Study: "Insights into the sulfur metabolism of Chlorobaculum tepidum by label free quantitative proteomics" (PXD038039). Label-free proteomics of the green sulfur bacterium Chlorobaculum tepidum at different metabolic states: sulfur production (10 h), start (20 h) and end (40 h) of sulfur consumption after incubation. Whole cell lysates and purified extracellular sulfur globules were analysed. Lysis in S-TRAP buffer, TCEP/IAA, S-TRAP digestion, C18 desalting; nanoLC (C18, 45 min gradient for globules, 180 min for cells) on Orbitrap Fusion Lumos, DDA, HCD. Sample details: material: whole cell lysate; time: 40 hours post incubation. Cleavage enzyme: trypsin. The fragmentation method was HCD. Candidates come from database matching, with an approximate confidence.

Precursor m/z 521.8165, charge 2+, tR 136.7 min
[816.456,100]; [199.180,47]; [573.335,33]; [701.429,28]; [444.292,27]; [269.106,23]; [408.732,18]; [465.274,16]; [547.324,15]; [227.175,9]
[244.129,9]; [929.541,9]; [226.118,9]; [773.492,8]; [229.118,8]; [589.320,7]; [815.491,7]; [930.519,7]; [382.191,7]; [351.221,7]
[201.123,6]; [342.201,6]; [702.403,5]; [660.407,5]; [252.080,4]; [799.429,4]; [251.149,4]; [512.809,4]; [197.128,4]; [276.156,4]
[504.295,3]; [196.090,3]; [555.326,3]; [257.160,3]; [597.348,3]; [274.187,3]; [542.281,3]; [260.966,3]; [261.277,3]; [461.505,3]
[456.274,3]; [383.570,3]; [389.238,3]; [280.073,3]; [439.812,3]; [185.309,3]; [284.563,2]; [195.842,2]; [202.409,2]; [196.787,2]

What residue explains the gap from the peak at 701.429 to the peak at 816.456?
The gap comes to 115.027. The residue that fits is aspartate (D), residue mass 115.027.

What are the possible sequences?
LIDKEGIVR (confidence 99%)

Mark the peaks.
y7 816.46, a2 199.18, y5 573.34, y6 701.43, y4 444.29, y7++ 408.73, y8++ 465.27, b2 227.18, internal DK 244.13, y8 929.54, internal ID 229.12, y6++ 351.22, internal ID-CO 201.12, b3 342.20, y7-NH3 799.43, p-H2O++ 512.81, y5-H2O 555.33, y2-NH3 257.16, y2 274.19

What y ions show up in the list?
y2, y4, y5, y6, y7 and y8.

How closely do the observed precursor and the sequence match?
The theoretical m/z is 521.8164, which gives an error of +0.2 ppm.